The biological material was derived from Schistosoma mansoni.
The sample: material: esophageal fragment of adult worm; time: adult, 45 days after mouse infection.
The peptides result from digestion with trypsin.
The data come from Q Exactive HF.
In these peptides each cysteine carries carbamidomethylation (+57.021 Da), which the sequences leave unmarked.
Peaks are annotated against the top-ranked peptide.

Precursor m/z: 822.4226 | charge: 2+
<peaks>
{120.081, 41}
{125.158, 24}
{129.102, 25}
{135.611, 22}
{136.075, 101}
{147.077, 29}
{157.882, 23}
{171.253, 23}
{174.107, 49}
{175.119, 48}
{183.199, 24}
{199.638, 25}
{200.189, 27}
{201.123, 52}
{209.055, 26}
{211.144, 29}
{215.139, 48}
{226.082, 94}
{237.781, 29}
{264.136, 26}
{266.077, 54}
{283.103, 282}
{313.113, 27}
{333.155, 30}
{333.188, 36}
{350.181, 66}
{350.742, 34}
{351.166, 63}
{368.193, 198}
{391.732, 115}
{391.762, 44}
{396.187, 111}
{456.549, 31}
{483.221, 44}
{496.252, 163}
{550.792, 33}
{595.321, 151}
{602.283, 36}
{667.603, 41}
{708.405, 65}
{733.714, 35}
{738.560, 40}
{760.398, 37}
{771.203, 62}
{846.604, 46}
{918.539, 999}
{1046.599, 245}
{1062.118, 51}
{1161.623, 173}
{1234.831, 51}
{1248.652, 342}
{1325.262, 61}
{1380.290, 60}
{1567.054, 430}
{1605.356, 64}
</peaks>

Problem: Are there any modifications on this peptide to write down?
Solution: Yes, record cyclisation to pyroglutamate on the N-terminus.

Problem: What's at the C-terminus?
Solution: R, arginine.

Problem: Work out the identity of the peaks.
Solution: 175.119: y1 +R, 333.188: y3 +AS, 496.252: y4 +Y, 595.321: y5 +V, 708.405: y6 +I, 918.539: y8 +PI, 1046.599: y9 +Q, 1161.623: y10 +D, 1248.652: y11 +S, 226.082: b2 +(-17.03)-QN, 283.103: b3 +G, 396.187: b4 +I, 483.221: b5 +S, 209.055: b2-17, 266.077: b3-17, 368.193: a4, 201.123: IS internal, 211.144: PI internal, 136.075: imm. Y

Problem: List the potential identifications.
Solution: (-17.03)-QNGISDQPIIVYASR (confidence 99%)

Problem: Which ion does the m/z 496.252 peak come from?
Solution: Assignment for m/z 496.252: y4, i.e. the last 4 residues (YASR), charge 1+.